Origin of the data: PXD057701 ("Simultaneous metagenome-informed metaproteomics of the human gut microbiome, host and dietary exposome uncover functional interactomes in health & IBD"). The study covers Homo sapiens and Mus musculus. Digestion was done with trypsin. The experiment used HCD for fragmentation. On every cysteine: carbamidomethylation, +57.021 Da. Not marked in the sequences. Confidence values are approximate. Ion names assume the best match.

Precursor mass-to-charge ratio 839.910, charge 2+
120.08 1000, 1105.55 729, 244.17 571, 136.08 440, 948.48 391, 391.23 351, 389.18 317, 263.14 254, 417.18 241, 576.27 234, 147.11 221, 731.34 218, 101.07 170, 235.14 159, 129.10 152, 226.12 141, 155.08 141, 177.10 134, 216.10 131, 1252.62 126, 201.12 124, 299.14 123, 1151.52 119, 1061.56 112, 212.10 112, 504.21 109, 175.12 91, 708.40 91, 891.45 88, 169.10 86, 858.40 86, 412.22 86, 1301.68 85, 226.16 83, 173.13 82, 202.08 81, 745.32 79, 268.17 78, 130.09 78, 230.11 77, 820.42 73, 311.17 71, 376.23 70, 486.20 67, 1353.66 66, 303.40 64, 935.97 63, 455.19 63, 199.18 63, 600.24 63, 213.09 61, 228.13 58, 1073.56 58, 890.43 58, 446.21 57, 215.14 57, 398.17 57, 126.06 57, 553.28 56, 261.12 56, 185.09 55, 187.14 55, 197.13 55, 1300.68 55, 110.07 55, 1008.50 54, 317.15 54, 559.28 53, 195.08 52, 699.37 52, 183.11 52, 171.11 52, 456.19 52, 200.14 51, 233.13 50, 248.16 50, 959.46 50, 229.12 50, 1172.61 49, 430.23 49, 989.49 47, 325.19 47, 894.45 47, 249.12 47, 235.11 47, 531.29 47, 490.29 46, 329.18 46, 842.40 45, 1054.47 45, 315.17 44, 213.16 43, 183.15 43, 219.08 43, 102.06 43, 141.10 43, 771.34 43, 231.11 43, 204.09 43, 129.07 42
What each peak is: Q immonium = 101.07, F immonium = 120.08, y1-H2O = 129.10, y1-NH3 = 130.09, y1 = 147.11, a2 = 185.09, b2-H2O = 195.08, b2 = 213.09, y2-H2O = 226.16, y2 = 244.17, internal SNL = 315.17, a4 = 389.18, y3 = 391.23, b4 = 417.18, b5-H2O = 486.20, b5 = 504.21, y10 2+ = 531.29, b6-H2O = 600.24, b7 = 731.34, y7 = 820.42, y8 = 891.45, y9 = 948.48, y10 = 1061.56
Best match: [-17.0265]-QTGFSNLGADNSIFPK (firm, 99%)
Theoretical neutral mass: 1677.7999 Da
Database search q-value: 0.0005
Taxon: Mus musculus
Order not shown by the fragments: Q1-T2, G3-F4, D10-I13